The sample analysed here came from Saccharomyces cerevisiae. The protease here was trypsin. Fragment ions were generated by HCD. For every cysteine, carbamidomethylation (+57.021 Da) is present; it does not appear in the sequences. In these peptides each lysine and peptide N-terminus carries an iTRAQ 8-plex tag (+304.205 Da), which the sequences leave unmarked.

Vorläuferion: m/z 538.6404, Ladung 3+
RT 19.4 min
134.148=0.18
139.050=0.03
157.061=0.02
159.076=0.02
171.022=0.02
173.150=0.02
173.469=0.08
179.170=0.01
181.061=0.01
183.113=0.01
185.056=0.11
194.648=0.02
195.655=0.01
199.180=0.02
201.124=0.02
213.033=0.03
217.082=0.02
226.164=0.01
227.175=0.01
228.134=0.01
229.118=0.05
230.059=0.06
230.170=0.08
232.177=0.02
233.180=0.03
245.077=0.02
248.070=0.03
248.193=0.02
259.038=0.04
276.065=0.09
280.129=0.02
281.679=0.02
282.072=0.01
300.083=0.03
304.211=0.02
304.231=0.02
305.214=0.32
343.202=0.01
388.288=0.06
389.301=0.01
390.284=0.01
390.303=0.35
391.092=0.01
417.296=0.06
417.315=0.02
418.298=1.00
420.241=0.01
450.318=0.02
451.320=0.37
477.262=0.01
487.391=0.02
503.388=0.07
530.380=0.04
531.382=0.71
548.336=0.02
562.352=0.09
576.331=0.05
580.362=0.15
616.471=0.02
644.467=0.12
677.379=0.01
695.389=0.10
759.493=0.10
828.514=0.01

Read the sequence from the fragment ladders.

Precursor neutral mass is 1612.899 Da (m/z 538.6404, charge state 3+).

In the y series, reading runs from the C-terminus and begins at water plus a proton (19.018):
y1 451.320: +432.302 = K(+304.21)
y2 580.362: +129.042 = E
y3 695.389: +115.027 = D
End of the y ladder to MH+: 918.52 = an unresolved gap

b fragments, read from the N-terminus, starting with one proton (1.007):
b1 418.298: +417.291 = L/I with the terminal +304.21
b2 531.382: +113.084 = L/I
b3 644.467: +113.085 = L/I
b4 759.493: +115.026 = D

The complement of y 695.389 lies 160.03 from b 759.493: C(+57.02)

The matched sequence, IILDCDEK, has a theoretical mass of 1612.896 Da. The masses do not tell L from I, so that choice is not read from the ladders.

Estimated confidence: 99%
Peak assignments: internal IL-CO at 199.18; internal LD-CO at 201.12; internal DE-CO at 217.08; y(1) 2+ at 226.16; internal IL at 227.18; internal LD at 229.12; internal DE at 245.08; internal DC-CO at 248.07; internal DC at 276.07; y(2)-H2O 2+ at 281.68; tag ion at 305.21; a(1) at 390.30; internal DCD at 391.09; b(1) at 418.30; y(1) at 451.32; a(2) at 503.39; b(2) at 531.38; y(2)-H2O at 562.35; y(2) at 580.36; a(3) at 616.47; b(3) at 644.47; y(3)-H2O at 677.38; y(3) at 695.39; b(4) at 759.49